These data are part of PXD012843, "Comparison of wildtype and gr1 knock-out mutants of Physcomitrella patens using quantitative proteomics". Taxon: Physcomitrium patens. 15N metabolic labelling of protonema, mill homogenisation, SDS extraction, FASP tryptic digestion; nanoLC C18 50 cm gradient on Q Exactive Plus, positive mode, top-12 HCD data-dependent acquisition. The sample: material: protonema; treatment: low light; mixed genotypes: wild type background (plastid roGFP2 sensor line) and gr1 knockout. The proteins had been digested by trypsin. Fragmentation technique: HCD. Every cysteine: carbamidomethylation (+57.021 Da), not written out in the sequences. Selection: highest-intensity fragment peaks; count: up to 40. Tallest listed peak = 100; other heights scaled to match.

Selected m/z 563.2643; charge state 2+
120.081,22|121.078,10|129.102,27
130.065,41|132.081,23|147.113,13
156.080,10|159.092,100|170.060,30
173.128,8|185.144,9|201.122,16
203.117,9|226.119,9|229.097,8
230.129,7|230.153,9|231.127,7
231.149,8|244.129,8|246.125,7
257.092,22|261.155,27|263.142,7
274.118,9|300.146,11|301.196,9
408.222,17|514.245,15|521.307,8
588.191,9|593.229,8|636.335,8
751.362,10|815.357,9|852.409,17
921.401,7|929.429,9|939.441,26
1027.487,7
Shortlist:
- WSTDDLFNK | confident
PTMs: none
Molecular formula: C51H72N12O17
Calculated mass: 1124.5138 Da
Precursor mass error: +0.2 ppm
Backbone bonds with an ion: 8 of 8
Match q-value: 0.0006
Protein match: Uncharacterized protein (LOC112285932, A0A2K1K6D3)
Neutral mass: 1124.514 Da
Residues whose order the peaks leave open: none
Peak annotations: 120.081 = Imm-F | 129.102 = y1-H2O | 147.113 = y1 | 159.092 = Imm-W | 244.129 = y2-NH3 | 246.125 = a2 | 261.155 = y2 | 274.118 = b2 | 408.222 = y3 | 521.307 = y4 | 636.335 = y5 | 751.362 = y6 | 852.409 = y7 | 939.441 = y8